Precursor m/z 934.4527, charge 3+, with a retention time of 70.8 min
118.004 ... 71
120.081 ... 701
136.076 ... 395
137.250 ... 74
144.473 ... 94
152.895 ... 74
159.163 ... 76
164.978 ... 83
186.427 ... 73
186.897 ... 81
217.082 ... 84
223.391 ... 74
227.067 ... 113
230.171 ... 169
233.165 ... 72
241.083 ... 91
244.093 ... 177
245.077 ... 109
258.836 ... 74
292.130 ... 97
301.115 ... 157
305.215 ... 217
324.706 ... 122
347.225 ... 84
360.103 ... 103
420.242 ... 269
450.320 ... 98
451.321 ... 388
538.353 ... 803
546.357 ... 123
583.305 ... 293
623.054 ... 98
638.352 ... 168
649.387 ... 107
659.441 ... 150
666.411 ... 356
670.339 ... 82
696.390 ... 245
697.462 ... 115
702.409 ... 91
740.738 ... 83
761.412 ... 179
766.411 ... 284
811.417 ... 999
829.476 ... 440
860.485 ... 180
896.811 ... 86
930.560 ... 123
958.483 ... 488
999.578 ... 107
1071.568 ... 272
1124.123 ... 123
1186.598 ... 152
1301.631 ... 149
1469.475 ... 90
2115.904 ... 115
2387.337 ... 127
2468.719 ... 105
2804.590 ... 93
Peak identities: y1 451.32 | y2 538.35 | y3 666.41 | y4 829.48 | y6 999.58 | b1 420.24 | b2 583.31 | b3 696.39 | b4 811.42 | b5 958.48 | b6 1071.57 | b7 1186.60 | b8 1301.63 | y3-NH3 649.39 | y3-H2O²⁺ 324.71 | int. DE-CO 217.08 | int. DE-H2O 227.07 | int. DQ 244.09 | int. DE 245.08 | int. YQ 292.13 | int. DQG 301.12 | int. DDE 360.10 | imm(F) 120.08 | imm(Y) 136.08 | tag ion 305.22
Best candidate: (tmtpro)-DYLDFLDDEEDQGIYQSK(tmtpro)
Reliability: 99%
Chemical formula: C112[13C]14H187N23[15N]4O44; Calculated mass: 2800.3576 Da; Matched intensity: 66%; Backbone bonds with an ion: 13 of 17; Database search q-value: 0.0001; Protein: DNA replication licensing factor MCM3 (MCM3, P25205); Position in protein: 18-35; Neutral mass: 2800.336 Da; Residues the ladder does not order: E9-Q12, G13-I14

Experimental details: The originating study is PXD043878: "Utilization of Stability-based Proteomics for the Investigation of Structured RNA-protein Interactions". Taxon: Homo sapiens. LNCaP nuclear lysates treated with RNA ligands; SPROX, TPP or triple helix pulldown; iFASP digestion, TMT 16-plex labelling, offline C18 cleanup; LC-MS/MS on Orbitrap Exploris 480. Experimental condition: strain: LNCaP; material: nuclear lysate. The peptides result from digestion with trypsin. Spectra from Orbitrap Exploris 480, fragmentation method HCD.